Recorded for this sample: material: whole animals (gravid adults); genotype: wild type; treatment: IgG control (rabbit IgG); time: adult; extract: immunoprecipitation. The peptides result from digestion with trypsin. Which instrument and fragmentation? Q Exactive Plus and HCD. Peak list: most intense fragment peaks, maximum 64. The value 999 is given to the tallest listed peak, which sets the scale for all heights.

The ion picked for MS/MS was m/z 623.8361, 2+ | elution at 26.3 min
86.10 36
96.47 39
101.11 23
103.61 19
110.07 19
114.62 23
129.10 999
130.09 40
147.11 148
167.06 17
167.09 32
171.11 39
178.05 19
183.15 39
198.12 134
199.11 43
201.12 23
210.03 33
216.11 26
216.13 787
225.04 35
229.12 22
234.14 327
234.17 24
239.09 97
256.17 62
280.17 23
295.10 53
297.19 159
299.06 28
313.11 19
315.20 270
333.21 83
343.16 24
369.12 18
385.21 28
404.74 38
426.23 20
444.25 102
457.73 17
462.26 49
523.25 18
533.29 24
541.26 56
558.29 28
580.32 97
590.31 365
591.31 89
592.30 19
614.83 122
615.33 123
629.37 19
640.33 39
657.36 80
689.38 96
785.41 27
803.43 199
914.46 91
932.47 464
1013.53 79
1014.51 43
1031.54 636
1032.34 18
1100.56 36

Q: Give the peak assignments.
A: 129.10: y1-H2O+ | 216.13: b2+ | 1031.54: y10+ | 932.47: y9+ | 590.31: y6+ | 234.14: y2+ | 315.20: b3+ | 803.43: y8+ | 297.19: b3-H2O+ | 147.11: y1+ | 198.12: b2-H2O+ | 615.33: p-NH3++ | 614.83: p-H2O++ | 444.25: b4+ | 580.32: y11++ | 689.38: y7+ | 914.46: b9+ | 333.21: y3+ | 657.36: b6+ | 1013.53: b10+ | 541.26: b5-NH3+ | 462.26: y4+ | 199.11: b2-NH3+ | 1014.51: y10-NH3+ | 130.09: y1-NH3+ | 640.33: b6-NH3+ | 1100.56: b11+ | 558.29: b5+ | 785.41: b8+ | 343.16: internal VEN | 533.29: y5+ | 101.11: immonium K | 201.12: internal VE-CO | 229.12: internal VE | 426.23: b4-H2O+ | 457.73: b9++

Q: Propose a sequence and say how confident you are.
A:
1. SKVENVGAEVSK (firm)

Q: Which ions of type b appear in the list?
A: b2, b3, b4, b5, b6, b8, b9, b10 and b11.

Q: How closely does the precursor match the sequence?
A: The deviation from the calculated m/z of 623.8355 is +0.9 ppm.

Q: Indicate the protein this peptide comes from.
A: Lam-2 (WBGene00276112, A0A2A6CR85, Pristionchus pacificus), residues 1085 to 1096.